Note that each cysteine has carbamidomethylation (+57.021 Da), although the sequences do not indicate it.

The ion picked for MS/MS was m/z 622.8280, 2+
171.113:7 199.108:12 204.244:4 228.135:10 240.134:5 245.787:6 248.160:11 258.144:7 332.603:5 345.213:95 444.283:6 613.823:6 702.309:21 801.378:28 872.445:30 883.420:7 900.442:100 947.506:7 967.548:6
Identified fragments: 248.160 (y2 +TK) | 345.213 (y3 +P) | 444.283 (y4 +V) | 702.309 (b6) | 801.378 (b7 +V) | 900.442 (b8 +V) | 883.420 (b8-NH3) | 872.445 (a8) | 613.823 (precursor-H2O^2+) | 171.113 (internal PT-CO) | 199.108 (internal PT)
Possible sequences:
- RESAEEVVPTK [probable]
Modifications: none
Formula: C52H89N15O20
Calculated monoisotopic mass: 1243.6408 Da
Mass error: +0.5 ppm
Species: Aquifex aeolicus
Measured neutral mass: 1243.641 Da
Order not shown by the fragments: R1-E6, T10-K11

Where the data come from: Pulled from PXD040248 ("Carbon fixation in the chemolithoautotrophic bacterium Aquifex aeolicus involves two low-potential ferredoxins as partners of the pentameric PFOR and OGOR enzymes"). The sample was prepared from Aquifex aeolicus. Sample conditions: strain: VF5; material: cells; medium: SME mineral medium with thiosulfate under H2/CO2; time: late exponential phase; extract: total protein extract (5% SDS), S-Trap digestion. The sample was digested using trypsin. Fragmentation was carried out by HCD, with Q Exactive as the instrument.